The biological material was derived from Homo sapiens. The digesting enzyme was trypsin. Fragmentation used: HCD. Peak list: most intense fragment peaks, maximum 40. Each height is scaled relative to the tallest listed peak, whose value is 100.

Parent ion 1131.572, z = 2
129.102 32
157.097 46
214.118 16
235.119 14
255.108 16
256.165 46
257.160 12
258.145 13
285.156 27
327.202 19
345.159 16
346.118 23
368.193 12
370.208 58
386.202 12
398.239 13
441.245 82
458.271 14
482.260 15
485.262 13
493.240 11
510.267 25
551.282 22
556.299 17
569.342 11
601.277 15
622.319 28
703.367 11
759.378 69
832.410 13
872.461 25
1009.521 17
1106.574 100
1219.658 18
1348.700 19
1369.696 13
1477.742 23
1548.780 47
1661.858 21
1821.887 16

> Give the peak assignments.
ion	m/z
y4	551.282
y5 +A	622.319
y6 +H	759.378
y7 +I	872.461
y8 +H	1009.521
y9 +P	1106.574
y10 +L	1219.658
y11 +E	1348.700
y12 +E	1477.742
y13 +A	1548.780
y14 +L	1661.858
y15 +C(+57.02)	1821.887
b1 +(+43.01)-L	157.097
b2 +V	256.165
b3 +N	370.208
b4 +A	441.245
b5 +C(+57.02)	601.277
y2-H2O	257.160
y2-NH3	258.145
y3-H2O	386.202
a1	129.102
VN internal	214.118
PH internal	235.119
VNA internal	285.156
AC(+57.02)L internal	345.159
NAC(+57.02) internal	346.118
PHIH internal	485.262
PHIHA internal	556.299
PHIHAF internal	703.367

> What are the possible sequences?
(+43.01)-LVNAC(+57.02)LAEELPHIHAFEQK (0.99)

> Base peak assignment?
m/z 1106.574 is due to y9, that is, the last 9 residues (PHIHAFEQK), charge 1+.

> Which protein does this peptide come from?
BolA-like protein 2 (BOLA2, Q9H3K6), residues 55 to 73.

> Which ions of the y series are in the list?
y4, y5, y6, y7, y8, y9, y10, y11, y12, y13, y14 and y15.

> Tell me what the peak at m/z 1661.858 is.
Peak at m/z 1661.858, assigned y14: the last 14 residues (LAEELPHIHAFEQK), charge 1+.